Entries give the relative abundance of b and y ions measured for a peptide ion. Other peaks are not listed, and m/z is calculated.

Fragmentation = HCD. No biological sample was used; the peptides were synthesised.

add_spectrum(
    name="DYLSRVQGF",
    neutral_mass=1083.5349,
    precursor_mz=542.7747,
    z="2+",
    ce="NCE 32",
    peaks=[(166.086,23.0,"y1"),(223.108,18.0,"y2"),(279.098,33.0,"b2"),(351.166,2.0,"y3"),(392.182,3.0,"b3"),(403.730,2.0,"y7²⁺"),(606.336,9.0,"y5"),(635.315,12.0,"b5"),(693.368,85.0,"y6"),(734.383,7.0,"b6"),(806.452,100.0,"y7"),(862.442,23.0,"b7"),(919.463,8.0,"b8")]
)

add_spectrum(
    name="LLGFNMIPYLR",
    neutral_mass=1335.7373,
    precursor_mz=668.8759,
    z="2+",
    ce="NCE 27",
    peaks=[(175.119,5.0,"y1"),(227.175,29.0,"b2"),(284.197,18.0,"b3"),(288.203,2.0,"y2"),(431.265,3.0,"b4"),(451.266,2.0,"y3"),(527.281,1.0,"y8²⁺"),(545.308,2.0,"b5"),(548.319,100.0,"y4"),(612.334,6.0,"y10²⁺"),(661.403,34.0,"y5"),(676.349,9.0,"b6"),(789.433,5.0,"b7"),(792.444,23.0,"y6"),(906.487,43.0,"y7"),(1053.555,12.0,"y8"),(1110.576,77.0,"y9"),(1223.661,3.0,"y10")]
)

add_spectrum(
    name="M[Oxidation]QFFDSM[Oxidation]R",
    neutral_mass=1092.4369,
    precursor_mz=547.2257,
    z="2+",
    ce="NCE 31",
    peaks=[(175.119,11.1,"y1"),(276.101,69.4,"b2"),(322.154,4.2,"y2"),(336.145,4.2,"y5²⁺"),(409.186,48.6,"y3"),(409.679,2.8,"y6²⁺"),(423.170,44.4,"b3"),(473.708,2.8,"y7²⁺"),(524.213,62.5,"y4"),(671.282,100.0,"y5"),(818.350,95.8,"y6"),(946.409,11.1,"y7")]
)

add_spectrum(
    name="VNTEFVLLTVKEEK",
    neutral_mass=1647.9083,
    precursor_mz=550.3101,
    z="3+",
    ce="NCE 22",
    peaks=[(147.113,4.3,"y1"),(214.119,22.9,"b2"),(276.155,4.3,"y2"),(315.166,2.9,"b3"),(367.208,1.4,"y6²⁺"),(480.292,1.4,"y8²⁺"),(529.826,5.7,"y9²⁺"),(533.293,4.3,"y4"),(603.361,25.7,"y10²⁺"),(667.882,15.7,"y11²⁺"),(718.406,100.0,"y12²⁺"),(733.409,4.3,"y6"),(775.427,47.1,"y13²⁺"),(846.493,2.9,"y7"),(959.577,2.9,"y8")]
)

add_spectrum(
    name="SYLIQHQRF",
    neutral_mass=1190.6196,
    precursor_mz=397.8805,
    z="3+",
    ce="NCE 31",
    peaks=[(166.086,14.0,"y1"),(251.103,7.0,"b2"),(294.156,15.0,"y4²⁺"),(322.187,15.0,"y2"),(358.185,9.0,"y5²⁺"),(414.727,11.0,"y6²⁺"),(450.246,25.0,"y3"),(471.269,16.0,"y7²⁺"),(587.305,80.0,"y4"),(715.363,100.0,"y5"),(828.448,27.0,"y6")]
)

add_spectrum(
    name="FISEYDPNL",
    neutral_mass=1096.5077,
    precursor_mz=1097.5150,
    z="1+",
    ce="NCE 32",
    peaks=[(246.145,20.0,"y2"),(261.160,33.0,"b2"),(343.198,100.0,"y3"),(348.192,17.0,"b3"),(458.225,8.0,"y4"),(477.234,5.0,"b4")]
)

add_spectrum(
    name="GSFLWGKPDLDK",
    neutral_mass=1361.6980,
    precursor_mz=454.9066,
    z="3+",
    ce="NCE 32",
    peaks=[(145.061,17.0,"b2"),(147.113,20.0,"y1"),(262.140,15.0,"y2"),(292.129,8.0,"b3"),(294.155,10.0,"y5²⁺"),(358.203,4.0,"y6²⁺"),(375.224,23.0,"y3"),(386.714,8.0,"y7²⁺"),(405.213,2.0,"b4"),(479.753,59.0,"y8²⁺"),(490.251,8.0,"y4"),(536.295,21.0,"y9²⁺"),(587.304,100.0,"y5"),(591.293,2.0,"b5"),(609.830,5.0,"y10²⁺"),(715.398,8.0,"y6"),(772.420,60.0,"y7"),(958.499,24.0,"y8"),(1071.583,1.0,"y9")]
)

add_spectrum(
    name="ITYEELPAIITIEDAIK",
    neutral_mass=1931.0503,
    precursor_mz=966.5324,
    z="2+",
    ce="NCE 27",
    peaks=[(215.139,4.0,"b2"),(378.202,1.0,"b3"),(446.261,2.0,"y4"),(507.245,6.0,"b4"),(575.304,4.0,"y5"),(592.350,3.0,"y11²⁺"),(636.288,23.0,"b5"),(648.892,1.0,"y12²⁺"),(688.388,2.0,"y6"),(749.372,11.0,"b6"),(789.435,6.0,"y7"),(902.519,8.0,"y8"),(917.461,2.0,"b8"),(1015.603,3.0,"y9"),(1030.546,2.0,"b9"),(1086.641,3.0,"y10"),(1183.693,100.0,"y11"),(1296.777,12.0,"y12"),(1425.820,7.0,"y13"),(1554.863,4.0,"y14"),(1717.926,2.0,"y15")]
)

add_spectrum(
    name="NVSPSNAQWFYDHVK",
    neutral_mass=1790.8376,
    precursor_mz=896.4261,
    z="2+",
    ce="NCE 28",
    peaks=[(147.113,7.0,"y1"),(214.119,54.0,"b2"),(246.181,5.0,"y2"),(301.151,19.0,"b3"),(383.240,10.0,"y3"),(498.267,8.0,"y4"),(661.330,13.0,"y5"),(670.315,4.0,"b7"),(697.828,4.0,"y11²⁺"),(746.354,100.0,"y12²⁺"),(789.870,86.0,"y13²⁺"),(808.399,20.0,"y6"),(994.478,17.0,"y7"),(1122.537,14.0,"y8"),(1193.574,13.0,"y9"),(1307.617,4.0,"y10"),(1394.649,6.0,"y11"),(1491.702,45.0,"y12"),(1578.734,19.0,"y13")]
)

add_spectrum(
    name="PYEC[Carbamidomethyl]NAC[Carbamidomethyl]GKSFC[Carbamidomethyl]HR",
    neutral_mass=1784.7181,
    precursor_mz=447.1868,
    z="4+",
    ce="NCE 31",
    peaks=[(175.119,42.0,"y1"),(261.123,28.0,"b2"),(310.142,4.0,"y4²⁺"),(312.178,24.0,"y2"),(351.157,5.0,"y8³⁺"),(353.658,10.0,"y5²⁺"),(390.166,35.0,"b3"),(417.706,16.0,"y6²⁺"),(446.216,55.0,"y7²⁺"),(472.209,34.0,"y3"),(526.232,96.0,"y8²⁺"),(550.197,25.0,"b4"),(561.750,30.0,"y9²⁺"),(618.772,4.0,"y10²⁺"),(619.277,36.0,"y4"),(664.240,17.0,"b5"),(698.787,12.0,"y11²⁺"),(706.309,100.0,"y5"),(735.277,6.0,"b6"),(834.404,5.0,"y6"),(891.425,16.0,"y7")]
)